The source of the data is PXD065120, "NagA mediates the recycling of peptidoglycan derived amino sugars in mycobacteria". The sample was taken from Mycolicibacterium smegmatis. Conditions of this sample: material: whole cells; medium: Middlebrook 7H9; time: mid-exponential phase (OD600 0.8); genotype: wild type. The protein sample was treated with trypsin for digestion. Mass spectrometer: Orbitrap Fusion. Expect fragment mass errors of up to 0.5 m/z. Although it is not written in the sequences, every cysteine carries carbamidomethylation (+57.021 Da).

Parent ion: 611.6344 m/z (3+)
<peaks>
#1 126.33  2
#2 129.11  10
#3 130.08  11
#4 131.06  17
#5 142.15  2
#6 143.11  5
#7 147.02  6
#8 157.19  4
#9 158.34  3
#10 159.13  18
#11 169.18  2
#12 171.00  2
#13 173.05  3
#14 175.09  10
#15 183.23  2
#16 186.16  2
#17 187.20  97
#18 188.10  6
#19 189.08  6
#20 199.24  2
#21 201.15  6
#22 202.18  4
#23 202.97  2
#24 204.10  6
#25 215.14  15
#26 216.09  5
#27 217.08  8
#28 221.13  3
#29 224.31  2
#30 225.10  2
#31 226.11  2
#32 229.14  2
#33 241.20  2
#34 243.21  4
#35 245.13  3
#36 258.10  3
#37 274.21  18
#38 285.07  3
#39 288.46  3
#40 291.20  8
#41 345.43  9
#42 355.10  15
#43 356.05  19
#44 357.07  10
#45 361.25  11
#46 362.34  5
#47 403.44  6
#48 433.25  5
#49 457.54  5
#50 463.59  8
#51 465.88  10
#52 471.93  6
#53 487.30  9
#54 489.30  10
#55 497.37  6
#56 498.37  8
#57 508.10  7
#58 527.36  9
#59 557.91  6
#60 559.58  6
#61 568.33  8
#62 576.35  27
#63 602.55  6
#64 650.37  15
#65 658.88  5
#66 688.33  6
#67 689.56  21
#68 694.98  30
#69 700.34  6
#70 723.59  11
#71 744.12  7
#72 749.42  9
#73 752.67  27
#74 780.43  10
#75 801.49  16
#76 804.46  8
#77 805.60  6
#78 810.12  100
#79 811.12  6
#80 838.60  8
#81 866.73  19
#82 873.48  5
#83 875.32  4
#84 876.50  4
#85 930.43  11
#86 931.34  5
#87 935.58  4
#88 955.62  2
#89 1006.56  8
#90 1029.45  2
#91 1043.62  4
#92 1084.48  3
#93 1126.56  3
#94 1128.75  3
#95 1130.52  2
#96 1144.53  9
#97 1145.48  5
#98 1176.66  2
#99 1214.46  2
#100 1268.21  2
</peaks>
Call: TLDDGRNWADLSKGER
Confidence: 99%
Alternatives: none in contention
Mods: none
Error: +0.0 ppm
Share of listed intensity explained: 46%
Bond coverage: 10 of 15
Protein: Leucine--tRNA ligase (leuS, A0R7H5)
Position in protein: 201-216
Protein's organism: Mycolicibacterium smegmatis
Peak identities:
159.13  immonium W
175.09  y1
187.20  a2
215.14  b2
245.13  y4++
345.43  y6++
361.25  y3
489.30  y4
576.35  y5
689.56  y6
694.98  y12++
752.67  y13++
804.46  y7
810.12  y14++
866.73  y15++
1029.45  b9
1126.56  b10-H2O
1144.53  b10
1145.48  b10 13C